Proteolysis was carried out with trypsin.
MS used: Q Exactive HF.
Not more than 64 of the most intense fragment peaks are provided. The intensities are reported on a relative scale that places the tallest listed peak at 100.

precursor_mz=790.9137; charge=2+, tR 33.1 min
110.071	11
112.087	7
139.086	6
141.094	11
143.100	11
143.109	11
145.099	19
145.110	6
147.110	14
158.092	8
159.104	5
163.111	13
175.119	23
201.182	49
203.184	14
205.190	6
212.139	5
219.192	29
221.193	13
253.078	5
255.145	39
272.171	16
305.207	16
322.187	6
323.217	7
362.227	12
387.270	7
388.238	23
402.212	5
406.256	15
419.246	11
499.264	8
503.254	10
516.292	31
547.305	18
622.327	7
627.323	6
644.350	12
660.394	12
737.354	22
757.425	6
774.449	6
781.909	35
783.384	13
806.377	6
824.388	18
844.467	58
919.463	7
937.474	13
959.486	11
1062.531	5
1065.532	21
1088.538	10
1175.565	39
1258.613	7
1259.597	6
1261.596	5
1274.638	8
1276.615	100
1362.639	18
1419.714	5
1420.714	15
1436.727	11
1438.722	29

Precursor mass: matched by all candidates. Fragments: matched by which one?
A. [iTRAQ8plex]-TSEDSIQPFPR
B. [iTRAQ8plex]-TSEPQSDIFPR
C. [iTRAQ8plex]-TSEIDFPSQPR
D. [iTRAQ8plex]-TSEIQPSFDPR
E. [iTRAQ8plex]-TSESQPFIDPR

Candidate A. Matched b and y ions: 16 for A, 8 for B, 7 for C, 7 for D and 7 for E.

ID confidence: very strong
Ions assigned:
- y1 +R, 175.12
- y2 +P, 272.17
- y3 +F, 419.25
- y4 +P, 516.29
- y5 +Q, 644.35
- y6 +I, 757.43
- y7 +S, 844.47
- y8 +D, 959.49
- y9 +E, 1088.54
- y10 +S, 1175.57
- b1 +[iTRAQ8plex]-T, 406.26
- b3 +SE, 622.33
- b4 +D, 737.35
- b5 +S, 824.39
- b6 +I, 937.47
- b7 +Q, 1065.53
- y1-NH3, 158.09
- y2-NH3, 255.15
- y3-NH3, 402.21
- y4-NH3, 499.26
- y5-NH3, 627.32
- b5-H2O, 806.38
- b6-H2O, 919.46
- parent-H2O²⁺, 781.91
- R-NH3 immonium, 112.09